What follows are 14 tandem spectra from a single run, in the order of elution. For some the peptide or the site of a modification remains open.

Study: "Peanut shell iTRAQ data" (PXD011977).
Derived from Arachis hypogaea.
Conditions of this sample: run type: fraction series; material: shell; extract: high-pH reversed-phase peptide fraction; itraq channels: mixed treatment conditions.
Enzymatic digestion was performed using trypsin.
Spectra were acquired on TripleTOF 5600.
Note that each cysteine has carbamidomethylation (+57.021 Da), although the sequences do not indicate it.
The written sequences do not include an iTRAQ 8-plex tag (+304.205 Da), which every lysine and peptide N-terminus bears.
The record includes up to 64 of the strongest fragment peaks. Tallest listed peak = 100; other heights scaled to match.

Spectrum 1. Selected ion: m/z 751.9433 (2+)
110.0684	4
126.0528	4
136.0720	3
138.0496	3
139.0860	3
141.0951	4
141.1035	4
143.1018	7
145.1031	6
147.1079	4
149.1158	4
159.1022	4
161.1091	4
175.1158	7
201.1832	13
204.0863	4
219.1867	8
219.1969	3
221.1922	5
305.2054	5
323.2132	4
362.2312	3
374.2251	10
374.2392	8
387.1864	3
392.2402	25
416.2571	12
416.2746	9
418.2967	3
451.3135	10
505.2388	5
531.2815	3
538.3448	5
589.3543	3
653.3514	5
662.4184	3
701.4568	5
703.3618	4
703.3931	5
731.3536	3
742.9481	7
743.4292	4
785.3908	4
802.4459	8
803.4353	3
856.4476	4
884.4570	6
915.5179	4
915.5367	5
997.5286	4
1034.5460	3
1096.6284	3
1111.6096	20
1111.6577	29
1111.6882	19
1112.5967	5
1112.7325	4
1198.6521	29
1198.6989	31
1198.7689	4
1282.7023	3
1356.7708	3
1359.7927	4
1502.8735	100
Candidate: SPVLVATDVAAR
Match confidence: 0.99
Fragment assignments:
175.1158 y1
387.1864 internal VATD
392.2402 b1
416.2571 y4
531.2815 y5
701.4568 b4
703.3618 y7
742.9481 precursor-H2O++
743.4292 precursor-NH3++
802.4459 y8
915.5179 y9
1111.6577 y11
1502.8735 precursor

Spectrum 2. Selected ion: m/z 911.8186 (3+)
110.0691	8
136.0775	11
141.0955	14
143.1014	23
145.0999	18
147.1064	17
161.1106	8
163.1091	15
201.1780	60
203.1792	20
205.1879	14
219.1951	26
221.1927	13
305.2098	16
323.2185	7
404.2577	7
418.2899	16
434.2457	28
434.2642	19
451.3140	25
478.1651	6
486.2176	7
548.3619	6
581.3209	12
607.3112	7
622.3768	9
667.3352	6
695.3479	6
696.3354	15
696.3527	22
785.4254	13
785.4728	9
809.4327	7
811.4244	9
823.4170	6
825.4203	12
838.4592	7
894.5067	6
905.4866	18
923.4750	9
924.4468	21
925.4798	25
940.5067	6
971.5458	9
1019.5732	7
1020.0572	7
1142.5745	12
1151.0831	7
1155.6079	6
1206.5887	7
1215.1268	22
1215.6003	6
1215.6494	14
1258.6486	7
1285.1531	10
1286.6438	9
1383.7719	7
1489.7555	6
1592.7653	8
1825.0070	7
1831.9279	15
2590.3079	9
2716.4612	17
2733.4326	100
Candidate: EFDLDGNRVNQGISVYGNK
Match confidence: 0.99
Fragment assignments:
136.0775 Imm-Y
305.2098 intact tag
434.2457 y5-NH3++
451.3140 y1
581.3209 b2
622.3768 y3
667.3352 b9-NH3++
696.3527 b3
809.4327 b4
825.4203 b12++
905.4866 y14++
924.4468 b5
925.4798 b14++
971.5458 y6
1383.7719 y10
1592.7653 b11
1831.9279 b14-H2O
2733.4326 precursor

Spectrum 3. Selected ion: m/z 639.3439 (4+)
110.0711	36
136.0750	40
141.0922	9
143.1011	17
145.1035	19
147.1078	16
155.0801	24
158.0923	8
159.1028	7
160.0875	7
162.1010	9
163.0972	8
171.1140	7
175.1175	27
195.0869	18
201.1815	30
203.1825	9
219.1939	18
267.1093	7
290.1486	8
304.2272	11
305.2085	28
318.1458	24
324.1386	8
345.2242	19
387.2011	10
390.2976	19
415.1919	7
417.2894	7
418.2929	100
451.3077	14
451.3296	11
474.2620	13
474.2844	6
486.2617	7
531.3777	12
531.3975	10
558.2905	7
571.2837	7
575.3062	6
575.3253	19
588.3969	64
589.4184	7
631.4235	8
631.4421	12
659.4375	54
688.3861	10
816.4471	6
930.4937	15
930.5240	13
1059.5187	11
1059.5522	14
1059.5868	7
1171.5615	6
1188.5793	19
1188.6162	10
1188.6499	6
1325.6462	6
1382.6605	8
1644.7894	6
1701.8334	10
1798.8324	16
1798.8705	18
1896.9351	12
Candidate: LIGAPPGYVGHEEGGQLTEAVR
Match confidence: 0.99
Fragment assignments:
110.0711 Imm-H
136.0750 Imm-Y
155.0801 internal PG
158.0923 y1-NH3
175.1175 y1
195.0869 internal GH
267.1093 internal HE
305.2085 intact tag
318.1458 internal PGY
345.2242 y3
390.2976 a1
415.1919 internal PPGY
418.2929 b1
474.2620 y4
531.3777 b2
558.2905 y5-NH3
571.2837 internal PPGYVG
575.3062 y5
588.3969 b3
631.4421 a4
659.4375 b4
688.3861 y6
816.4471 y7
930.4937 y9
1059.5522 y10
1171.5615 y11-NH3
1188.5793 y11
1325.6462 y12
1382.6605 y13
1644.7894 y15
1701.8334 y16
1798.8705 y17

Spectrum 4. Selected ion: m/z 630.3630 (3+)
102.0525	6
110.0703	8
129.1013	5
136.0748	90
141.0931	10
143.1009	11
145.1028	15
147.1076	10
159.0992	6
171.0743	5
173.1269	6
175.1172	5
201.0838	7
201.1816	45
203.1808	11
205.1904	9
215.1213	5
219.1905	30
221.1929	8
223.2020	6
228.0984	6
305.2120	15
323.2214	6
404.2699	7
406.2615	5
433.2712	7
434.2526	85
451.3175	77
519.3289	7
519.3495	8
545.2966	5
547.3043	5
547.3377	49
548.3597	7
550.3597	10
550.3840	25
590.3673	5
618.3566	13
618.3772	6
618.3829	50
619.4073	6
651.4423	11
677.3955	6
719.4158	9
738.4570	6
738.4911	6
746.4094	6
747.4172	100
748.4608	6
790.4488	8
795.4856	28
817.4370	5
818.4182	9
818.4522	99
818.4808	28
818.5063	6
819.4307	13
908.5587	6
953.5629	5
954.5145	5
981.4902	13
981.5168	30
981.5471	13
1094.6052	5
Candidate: EIAEAYLGSTVK
Match confidence: 0.99
Fragment assignments:
136.0748 Imm-Y
305.2120 intact tag
406.2615 a1
434.2526 b1
451.3175 y1
519.3495 a2
547.3377 b2
550.3840 y2
618.3772 b3
719.4158 y11-H2O++
738.4570 y4
747.4172 b4
795.4856 y5
818.4522 b5
908.5587 y6
981.5168 b6
1094.6052 b7

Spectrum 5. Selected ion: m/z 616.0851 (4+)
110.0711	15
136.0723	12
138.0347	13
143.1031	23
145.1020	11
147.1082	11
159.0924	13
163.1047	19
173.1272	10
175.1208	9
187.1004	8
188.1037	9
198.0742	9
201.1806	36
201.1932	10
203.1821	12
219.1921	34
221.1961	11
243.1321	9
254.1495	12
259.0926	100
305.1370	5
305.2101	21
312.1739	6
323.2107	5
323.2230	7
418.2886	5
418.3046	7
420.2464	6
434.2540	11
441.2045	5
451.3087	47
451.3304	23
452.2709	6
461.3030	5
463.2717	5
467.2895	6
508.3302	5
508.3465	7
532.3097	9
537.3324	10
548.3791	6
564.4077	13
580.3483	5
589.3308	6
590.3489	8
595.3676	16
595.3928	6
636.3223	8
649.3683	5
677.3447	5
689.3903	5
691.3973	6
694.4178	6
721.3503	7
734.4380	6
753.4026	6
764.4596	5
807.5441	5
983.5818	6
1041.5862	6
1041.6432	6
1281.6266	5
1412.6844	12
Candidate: EGNDLYREMIESGVIK
Match confidence: 0.90
Fragment assignments:
305.2101 intact tag
434.2540 b1
564.4077 y2
1281.6266 b8
1412.6844 b9

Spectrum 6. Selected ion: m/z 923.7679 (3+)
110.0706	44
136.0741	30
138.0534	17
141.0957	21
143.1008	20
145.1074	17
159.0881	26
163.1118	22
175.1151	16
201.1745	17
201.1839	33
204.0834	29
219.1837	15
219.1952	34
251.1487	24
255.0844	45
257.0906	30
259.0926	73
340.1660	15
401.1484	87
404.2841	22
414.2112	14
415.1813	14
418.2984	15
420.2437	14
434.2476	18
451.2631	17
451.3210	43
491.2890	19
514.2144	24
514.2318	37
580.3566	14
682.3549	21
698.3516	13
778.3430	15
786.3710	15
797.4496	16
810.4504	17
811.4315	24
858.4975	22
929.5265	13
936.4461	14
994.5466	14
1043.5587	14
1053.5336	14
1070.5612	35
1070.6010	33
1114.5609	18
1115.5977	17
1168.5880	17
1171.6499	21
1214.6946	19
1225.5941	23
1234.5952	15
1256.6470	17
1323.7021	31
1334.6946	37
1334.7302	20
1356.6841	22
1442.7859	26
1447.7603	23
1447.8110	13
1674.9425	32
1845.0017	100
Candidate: DFMIQGGDFTEGNGTGGVSIYGSR
Match confidence: 0.60
Fragment assignments:
136.0741 Imm-Y
420.2437 b1
682.3549 y6
698.3516 b3
811.4315 b4
1053.5336 b7

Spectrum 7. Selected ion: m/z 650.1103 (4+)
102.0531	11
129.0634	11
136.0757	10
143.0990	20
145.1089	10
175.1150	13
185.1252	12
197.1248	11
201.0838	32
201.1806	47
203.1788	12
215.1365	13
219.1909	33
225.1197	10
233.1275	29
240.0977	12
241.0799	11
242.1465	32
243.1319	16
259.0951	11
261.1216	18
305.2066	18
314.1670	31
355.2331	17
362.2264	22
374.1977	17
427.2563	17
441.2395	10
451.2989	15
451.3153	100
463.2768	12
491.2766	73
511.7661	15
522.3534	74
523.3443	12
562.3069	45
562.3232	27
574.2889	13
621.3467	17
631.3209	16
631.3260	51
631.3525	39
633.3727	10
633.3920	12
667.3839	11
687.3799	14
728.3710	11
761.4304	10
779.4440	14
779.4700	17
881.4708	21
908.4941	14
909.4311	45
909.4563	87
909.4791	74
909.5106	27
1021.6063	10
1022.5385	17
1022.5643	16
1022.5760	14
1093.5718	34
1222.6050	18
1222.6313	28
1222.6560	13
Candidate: GEASPYLAELLQLEEQAK
Match confidence: 0.99
Fragment assignments:
102.0531 Imm-E
136.0757 Imm-Y
314.1670 internal LAE
355.2331 internal LLQ
362.2264 b1
451.3153 y1
463.2768 a2
491.2766 b2
522.3534 y2
562.3069 b3
631.3260 b4-H2O
633.3920 y3-NH3
728.3710 b5-H2O
761.4304 y4-H2O
779.4440 y4
908.4941 y5
909.4563 b6
1022.5385 b7
1093.5718 b8
1222.6313 b9

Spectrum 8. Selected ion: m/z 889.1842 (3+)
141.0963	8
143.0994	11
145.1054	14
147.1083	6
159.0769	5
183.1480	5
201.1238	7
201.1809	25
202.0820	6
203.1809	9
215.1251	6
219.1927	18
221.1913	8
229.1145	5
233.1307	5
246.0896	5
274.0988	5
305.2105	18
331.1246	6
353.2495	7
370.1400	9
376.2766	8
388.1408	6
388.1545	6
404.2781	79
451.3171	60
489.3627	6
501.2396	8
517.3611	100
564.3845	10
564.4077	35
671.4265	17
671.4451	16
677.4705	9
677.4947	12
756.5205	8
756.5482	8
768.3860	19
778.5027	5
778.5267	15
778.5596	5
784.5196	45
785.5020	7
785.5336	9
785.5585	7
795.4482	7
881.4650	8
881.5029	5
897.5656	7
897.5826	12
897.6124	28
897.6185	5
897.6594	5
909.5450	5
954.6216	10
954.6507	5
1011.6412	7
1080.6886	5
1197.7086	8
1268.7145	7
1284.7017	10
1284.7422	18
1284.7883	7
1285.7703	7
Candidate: VLPGLIGGSADLASSNMTLLK
Match confidence: 0.50
Not ruled out: VLPGLLGGSADLASSNMTLLK (0.50)
Fragment assignments for the leading candidate:
159.0769 internal SA
202.0820 internal SN
246.0896 internal NM
305.2105 intact tag
331.1246 internal GSAD
404.2781 b1
451.3171 y1
489.3627 a2
517.3611 b2
564.4077 y2
671.4451 b4
677.4947 y3
756.5205 a5
778.5267 y4
784.5196 b5
897.6124 b6
954.6216 b7
1011.6412 b8
1080.6886 b9-H2O
1268.7145 y9
1284.7422 b11

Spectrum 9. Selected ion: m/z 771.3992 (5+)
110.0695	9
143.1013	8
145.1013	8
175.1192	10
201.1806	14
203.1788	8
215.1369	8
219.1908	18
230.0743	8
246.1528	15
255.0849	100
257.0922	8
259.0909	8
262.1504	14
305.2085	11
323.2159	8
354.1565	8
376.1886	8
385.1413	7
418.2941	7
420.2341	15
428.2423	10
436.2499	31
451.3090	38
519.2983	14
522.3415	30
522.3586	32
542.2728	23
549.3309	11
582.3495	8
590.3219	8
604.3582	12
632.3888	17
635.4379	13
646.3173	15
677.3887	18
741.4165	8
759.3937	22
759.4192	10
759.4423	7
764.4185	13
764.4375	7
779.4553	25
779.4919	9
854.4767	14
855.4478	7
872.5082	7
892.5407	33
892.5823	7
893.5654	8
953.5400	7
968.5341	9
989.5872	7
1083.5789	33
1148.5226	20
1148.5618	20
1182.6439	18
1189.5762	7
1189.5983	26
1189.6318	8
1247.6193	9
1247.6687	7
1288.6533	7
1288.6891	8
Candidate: MLQSPDGDVIITNDGATILEQMDVDNQIAK
Match confidence: 0.90
Fragment assignments:
305.2085 intact tag
436.2499 b1
451.3090 y1
522.3586 y2
549.3309 b2
635.4379 y3
677.3887 b3
764.4185 b4
1148.5618 b8
1189.6318 y8-NH3
1247.6193 b9
Probably mixed in: DVIFLPISGLVGTNMK (3+), giving b3 632.3888, b4 779.4553, b5 892.5407, y6 953.5400, b6 989.5872

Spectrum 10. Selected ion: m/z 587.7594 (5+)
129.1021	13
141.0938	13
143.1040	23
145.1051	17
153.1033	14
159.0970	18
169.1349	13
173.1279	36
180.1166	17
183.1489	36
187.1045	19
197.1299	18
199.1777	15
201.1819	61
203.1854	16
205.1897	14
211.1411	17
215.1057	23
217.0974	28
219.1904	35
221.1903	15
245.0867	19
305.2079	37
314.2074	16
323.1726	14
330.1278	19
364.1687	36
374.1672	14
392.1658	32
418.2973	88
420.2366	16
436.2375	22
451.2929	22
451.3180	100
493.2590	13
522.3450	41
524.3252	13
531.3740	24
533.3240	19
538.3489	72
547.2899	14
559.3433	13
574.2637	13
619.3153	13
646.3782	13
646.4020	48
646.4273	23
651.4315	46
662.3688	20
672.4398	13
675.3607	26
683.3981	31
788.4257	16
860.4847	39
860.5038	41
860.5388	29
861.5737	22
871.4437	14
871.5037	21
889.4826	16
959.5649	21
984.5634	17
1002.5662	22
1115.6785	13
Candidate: LIDVDVPVVGGHAGITILPLLSK
Match confidence: 0.90
Fragment assignments:
314.2074 internal LLS
330.1278 internal DVD
418.2973 b1
451.3180 y1
531.3740 b2
538.3489 y2
646.4020 b3
651.4315 y3
860.5038 b5
861.5737 y5
959.5649 b6

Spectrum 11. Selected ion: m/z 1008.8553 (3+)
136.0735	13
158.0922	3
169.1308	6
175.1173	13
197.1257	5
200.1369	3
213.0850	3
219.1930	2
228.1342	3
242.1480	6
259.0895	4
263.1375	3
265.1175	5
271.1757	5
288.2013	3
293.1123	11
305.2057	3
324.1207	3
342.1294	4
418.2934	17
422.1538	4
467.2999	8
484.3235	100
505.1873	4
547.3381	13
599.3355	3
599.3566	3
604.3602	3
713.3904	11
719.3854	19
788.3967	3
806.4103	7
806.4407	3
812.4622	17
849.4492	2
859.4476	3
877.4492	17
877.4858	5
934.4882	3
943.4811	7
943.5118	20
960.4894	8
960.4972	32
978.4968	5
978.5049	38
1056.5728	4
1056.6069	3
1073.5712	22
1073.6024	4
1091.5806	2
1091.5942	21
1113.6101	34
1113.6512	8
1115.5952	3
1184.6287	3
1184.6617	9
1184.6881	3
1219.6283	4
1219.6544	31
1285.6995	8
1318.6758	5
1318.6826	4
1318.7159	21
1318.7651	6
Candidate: LEGDSATIQVYEETAGLMVNDPVLR
Match confidence: 0.99
Fragment assignments:
136.0735 Imm-Y
158.0922 y1-NH3
175.1173 y1
213.0850 internal DP
228.1342 internal QV
242.1480 internal IQ
263.1375 internal VY
265.1175 internal YE-CO
271.1757 y2-NH3
288.2013 y2
293.1123 internal YE
418.2934 b1
422.1538 internal YEE
467.2999 y4-NH3
484.3235 y4
547.3381 b2
599.3566 y5
604.3602 b3
713.3904 y6
719.3854 b4
788.3967 b5-H2O
806.4103 b5
812.4622 y7
859.4476 b6-H2O
877.4492 b6
943.5118 y8
960.4972 b7-H2O
978.5049 b7
1056.5728 y9
1073.5712 b8-H2O
1091.5942 b8
1113.6101 y10
1184.6617 y11
1219.6544 b9
1285.6995 y12
1318.7159 b10

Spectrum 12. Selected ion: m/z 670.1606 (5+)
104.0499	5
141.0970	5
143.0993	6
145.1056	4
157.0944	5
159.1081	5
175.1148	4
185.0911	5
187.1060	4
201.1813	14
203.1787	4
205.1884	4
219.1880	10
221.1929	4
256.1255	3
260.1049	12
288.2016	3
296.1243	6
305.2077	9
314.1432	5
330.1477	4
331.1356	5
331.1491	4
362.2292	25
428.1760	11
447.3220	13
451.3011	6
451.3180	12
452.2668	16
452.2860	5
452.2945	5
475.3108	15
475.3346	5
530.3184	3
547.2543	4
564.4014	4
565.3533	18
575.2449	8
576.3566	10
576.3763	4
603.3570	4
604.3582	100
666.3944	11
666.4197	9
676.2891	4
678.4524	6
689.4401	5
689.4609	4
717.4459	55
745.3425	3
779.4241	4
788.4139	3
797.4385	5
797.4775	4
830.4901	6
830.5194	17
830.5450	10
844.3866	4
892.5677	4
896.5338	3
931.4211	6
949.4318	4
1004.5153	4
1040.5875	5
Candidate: GLELIPSENFTSVSVMQAVGSVMTNK
Match confidence: 0.90
Fragment assignments:
104.0499 Imm-M
185.0911 internal PS
187.1060 internal SV
260.1049 internal MQ
362.2292 b1
428.1760 internal PSEN
447.3220 a2
451.3180 y1
475.3108 b2
565.3533 y2
575.2449 internal PSENF
576.3566 a3
604.3582 b3
666.4197 y3
676.2891 internal PSENFT
717.4459 b4
779.4241 y4-H2O
797.4385 y4
830.5194 b5
896.5338 y5
1040.5875 y7

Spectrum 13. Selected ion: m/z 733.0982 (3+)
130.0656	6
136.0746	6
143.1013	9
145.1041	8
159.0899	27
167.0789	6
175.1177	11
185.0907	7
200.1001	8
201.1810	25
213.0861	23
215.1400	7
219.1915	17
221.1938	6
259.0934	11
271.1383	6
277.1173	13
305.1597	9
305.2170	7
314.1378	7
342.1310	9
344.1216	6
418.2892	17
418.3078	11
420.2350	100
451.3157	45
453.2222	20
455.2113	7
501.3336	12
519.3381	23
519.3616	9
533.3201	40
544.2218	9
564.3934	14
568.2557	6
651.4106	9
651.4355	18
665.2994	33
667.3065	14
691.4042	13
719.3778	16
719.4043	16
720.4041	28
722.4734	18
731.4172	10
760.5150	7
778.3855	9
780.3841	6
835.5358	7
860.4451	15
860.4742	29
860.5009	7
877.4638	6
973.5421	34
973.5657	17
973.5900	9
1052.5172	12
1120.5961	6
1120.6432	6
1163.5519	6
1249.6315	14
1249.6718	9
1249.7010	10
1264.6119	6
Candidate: LTPDELFELIASIK
Match confidence: 0.99
Fragment assignments:
418.2892 b1
451.3157 y1
455.2113 internal PDEL
501.3336 b2-H2O
519.3381 b2
564.3934 y2
651.4355 y3
722.4734 y4
731.4172 b4
835.5358 y5
860.4742 b5
973.5421 b6
1120.5961 b7
1249.6718 b8

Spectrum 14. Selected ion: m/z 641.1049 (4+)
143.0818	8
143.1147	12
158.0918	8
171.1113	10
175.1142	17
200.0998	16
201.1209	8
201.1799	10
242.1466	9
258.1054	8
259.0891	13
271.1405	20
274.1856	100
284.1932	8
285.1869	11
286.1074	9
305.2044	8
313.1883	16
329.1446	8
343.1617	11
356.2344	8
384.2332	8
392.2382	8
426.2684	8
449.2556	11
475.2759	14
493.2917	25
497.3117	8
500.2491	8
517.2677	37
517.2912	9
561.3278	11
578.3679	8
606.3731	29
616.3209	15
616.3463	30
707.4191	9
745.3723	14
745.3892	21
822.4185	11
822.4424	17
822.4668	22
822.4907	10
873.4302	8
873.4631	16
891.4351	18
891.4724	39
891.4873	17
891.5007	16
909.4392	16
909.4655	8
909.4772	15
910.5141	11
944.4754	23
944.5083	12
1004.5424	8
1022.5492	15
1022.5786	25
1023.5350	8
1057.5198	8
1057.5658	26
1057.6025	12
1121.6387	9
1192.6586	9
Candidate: STLTDSLVAAAGIIAQEVAGDVR
Match confidence: 0.99
Fragment assignments:
143.0818 internal AA
158.0918 y1-NH3
171.1113 internal VA
200.0998 internal AQ
201.1209 internal SL
242.1466 internal VAA
258.1054 internal QE
271.1405 internal AAAG
274.1856 y2
284.1932 internal LVA
329.1446 internal AQE
343.1617 internal VAGD
392.2382 b1
426.2684 internal IIAQ
475.2759 b2-H2O
493.2917 b2
500.2491 y5-NH3
517.2677 y5
578.3679 a3
606.3731 b3
616.3463 y6
707.4191 b4
745.3892 y7
822.4424 b5
873.4302 y8
891.4724 b6-H2O
909.4772 b6
944.4754 y9
1004.5424 b7-H2O
1022.5786 b7
1057.5658 y10
1121.6387 b8
1192.6586 b9